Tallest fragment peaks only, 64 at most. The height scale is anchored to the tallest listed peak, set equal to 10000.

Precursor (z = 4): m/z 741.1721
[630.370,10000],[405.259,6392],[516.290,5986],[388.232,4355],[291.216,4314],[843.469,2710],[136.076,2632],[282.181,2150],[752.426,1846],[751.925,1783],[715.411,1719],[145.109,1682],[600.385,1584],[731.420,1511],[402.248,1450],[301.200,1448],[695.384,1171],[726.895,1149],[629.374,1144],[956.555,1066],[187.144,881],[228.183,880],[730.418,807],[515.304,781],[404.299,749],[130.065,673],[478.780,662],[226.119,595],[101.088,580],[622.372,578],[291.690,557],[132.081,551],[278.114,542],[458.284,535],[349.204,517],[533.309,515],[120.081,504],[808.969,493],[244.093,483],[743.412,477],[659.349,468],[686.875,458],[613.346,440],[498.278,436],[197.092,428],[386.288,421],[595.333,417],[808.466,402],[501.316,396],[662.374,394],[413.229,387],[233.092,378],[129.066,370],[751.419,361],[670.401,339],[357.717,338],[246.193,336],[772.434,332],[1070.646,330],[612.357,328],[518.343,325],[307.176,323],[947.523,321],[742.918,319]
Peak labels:
y1 291.22
y2 405.26
y4 630.37
y5 731.42
y9(2+) 695.38
y10(2+) 751.93
y11(2+) 808.47
b4 600.39
b5 715.41
b6 843.47
b7 956.56
b7(2+) 478.78
b11(2+) 730.42
y2-NH3 388.23
y3-H2O 515.30
y3-NH3 516.29
y4-H2O 612.36
y4-NH3 613.35
y4-NH3(2+) 307.18
y9-NH3(2+) 686.88
y10-H2O(2+) 742.92
y10-NH3(2+) 743.41
b2-H2O 197.09
b4-H2O(2+) 291.69
b5-H2O(2+) 349.20
b6-H2O(2+) 413.23
int(PQ) 226.12
int(DQ) 244.09
int(YN) 278.11
int(LK[+144.1021]) 386.29
int(K[+144.1021]E) 402.25
int(LK[+144.1021]D) 501.32
int(LK[+144.1021]DQ) 629.37
int(K[+144.1021]EEQ) 659.35
imm. Y 136.08
whole tag 145.11
y10(2+) iso1 752.43
y11(2+) iso1 808.97
Candidate: [+42.0106]-ATLK[+144.1021]DQLIYNLLK[+144.1021]EEQTPQNK[+144.1021]
Match confidence: very high
Formula: C124[13C]9H221N32[15N]3O40
Precursor mass error: +1.5 ppm
Bonds covered: 11 of 20
Protein match: L-lactate dehydrogenase A chain (LDHA, P00338)
Location: 2-22
Protein's organism: Homo sapiens

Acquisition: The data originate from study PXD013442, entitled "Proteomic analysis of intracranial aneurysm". Sample source (organism): Homo sapiens. The sample: material: brain vessel tissue; groups in itraq mix: control and three intracranial aneurysm subgroups (pooled). Proteolytic enzyme: trypsin. Instrument = LTQ Orbitrap; fragmentation = HCD.